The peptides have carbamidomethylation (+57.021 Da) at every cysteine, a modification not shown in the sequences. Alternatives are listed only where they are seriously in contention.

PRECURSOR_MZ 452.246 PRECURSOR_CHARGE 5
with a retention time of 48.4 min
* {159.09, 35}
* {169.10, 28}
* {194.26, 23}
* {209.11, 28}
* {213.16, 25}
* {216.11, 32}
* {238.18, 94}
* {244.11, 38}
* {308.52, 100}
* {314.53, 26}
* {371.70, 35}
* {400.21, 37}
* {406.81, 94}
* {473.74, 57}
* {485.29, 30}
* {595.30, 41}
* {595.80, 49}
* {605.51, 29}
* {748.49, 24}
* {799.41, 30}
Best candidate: HAHTIKPALVGWFGHELSTR
Assignment confidence: probable, 90%
PTMs: none | Molecular formula: C104H157N31O26 | Theoretical neutral mass: 2256.1916 Da | Intensity explained: 40% | Bond coverage: 6 of 19 | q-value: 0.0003 | Measured neutral mass: 2256.194 Da
Fragment assignments: 371.70 = y(6)²⁺, 799.41 = y(7), 400.21 = y(7)²⁺, 473.74 = y(8)²⁺, 595.30 = y(10)²⁺, 209.11 = b(2), 485.29 = b(9)²⁺, 159.09 = immonium W, 595.80 = y(10)²⁺ 13C

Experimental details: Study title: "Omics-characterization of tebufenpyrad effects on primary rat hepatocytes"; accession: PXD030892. In terms of species, the sample is from Rattus norvegicus. Sample details: treatment: vehicle (DMSO); dose: 0 µM (1% DMSO); time: 24 h. Enzyme used for proteolysis: trypsin. MS instrument: Q Exactive.